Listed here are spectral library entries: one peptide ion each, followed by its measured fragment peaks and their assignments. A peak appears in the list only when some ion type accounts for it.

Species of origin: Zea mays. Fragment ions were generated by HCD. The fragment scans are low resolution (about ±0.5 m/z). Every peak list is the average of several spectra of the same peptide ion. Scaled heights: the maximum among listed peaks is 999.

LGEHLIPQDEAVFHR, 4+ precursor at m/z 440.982
437.3	999	b(4) or y(7)++
549.7	298	y(9)++
558.4	598	y(4)
629.4	670	y(5)
635.4	147	a(6)
663.5	530	b(6)
664.4	191	b(6) isotope
873.5	731	y(7)
983.6	65	y(8)-H2O
1001.5	232	y(8)
Confidence: 99%

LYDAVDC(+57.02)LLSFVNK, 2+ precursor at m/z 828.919
136.0	999	immonium Y
147.1	112	y(1)
244.2	156	y(2)-NH3
249.2	873	a(2)
261.2	470	y(2)
277.2	283	b(2)
360.3	256	y(3)
392.3	765	b(3)
435.3	100	a(4)
463.3	214	b(4)
507.3	316	y(4)
594.4	605	y(5)
595.4	105	y(5) isotope
707.5	343	y(6)
820.6	156	y(7)
980.6	281	y(8)
981.6	112	y(8) isotope
1095.6	914	y(9)
1096.6	364	y(9) isotope
1194.7	376	y(10)
1195.8	112	y(10) isotope
1265.7	212	y(11)
1266.7	100	y(11) isotope
1380.8	397	y(12)
1381.7	211	y(12) isotope
Confidence: 99%